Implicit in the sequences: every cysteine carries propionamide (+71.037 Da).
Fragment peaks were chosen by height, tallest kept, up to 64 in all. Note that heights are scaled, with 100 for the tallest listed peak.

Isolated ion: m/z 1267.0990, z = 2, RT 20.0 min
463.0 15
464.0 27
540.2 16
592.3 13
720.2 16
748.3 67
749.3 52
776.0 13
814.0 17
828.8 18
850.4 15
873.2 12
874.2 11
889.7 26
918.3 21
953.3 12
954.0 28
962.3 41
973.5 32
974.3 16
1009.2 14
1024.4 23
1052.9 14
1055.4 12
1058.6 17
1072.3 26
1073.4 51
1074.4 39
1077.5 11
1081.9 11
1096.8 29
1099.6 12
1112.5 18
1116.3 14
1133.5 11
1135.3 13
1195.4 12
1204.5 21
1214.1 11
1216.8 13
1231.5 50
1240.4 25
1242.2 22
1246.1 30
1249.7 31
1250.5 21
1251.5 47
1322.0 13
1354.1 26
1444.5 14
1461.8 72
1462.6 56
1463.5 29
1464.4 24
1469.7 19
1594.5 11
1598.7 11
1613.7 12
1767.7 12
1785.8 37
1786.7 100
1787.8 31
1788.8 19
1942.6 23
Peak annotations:
y4	464.0
b5	540.2
y5	592.3
a7	720.2
b7	748.3
y8-H2O	918.3
y17^2	962.3
b9	973.5
b9+i	974.3
b10-NH3	1055.4
b10	1072.3
y10	1135.3
y13	1461.8
y13+i	1462.6
b14	1469.7
y16	1785.8
Best match: (pyro)-QAQTQAHPQVPTQAQSQEQTSEK (90%)
PTMs: cyclisation to pyroglutamate on the N-terminus
Chemical formula: C104H165N33O41
Monoisotopic mass: 2532.1841 Da
Precursor error: -0.2 ppm
Share of listed intensity explained: 31%
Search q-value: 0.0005
From protein: CDKN1A interacting zinc finger protein 1 (Ciz1, Q8VEH2)
Position in protein: 382-404
Organism: Mus musculus
Precursor neutral mass: 2532.183 Da
Order taken from the database: Q1-Q5, P8-Q9, P11-Q13, Q15-E18, T20-K23

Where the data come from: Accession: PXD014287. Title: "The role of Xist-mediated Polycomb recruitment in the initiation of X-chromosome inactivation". Sampled organism(s): Mus musculus. Experimental condition: strain: male embryonic stem cells, Xist-TetOP; material: differentiating embryonic stem cells; treatment: doxycycline (Xist induction); dose: 1.5 µg/ml; time: day 3 of differentiation; medium: LIF withdrawal differentiation medium (DMEM, 10% FBS); extract: Xist ChIRP pull-down, SDS-PAGE separated. Cleaved with trypsin. MS/MS acquired on LTQ Orbitrap Velos. MS2 resolution: low (0.5 m/z tolerance).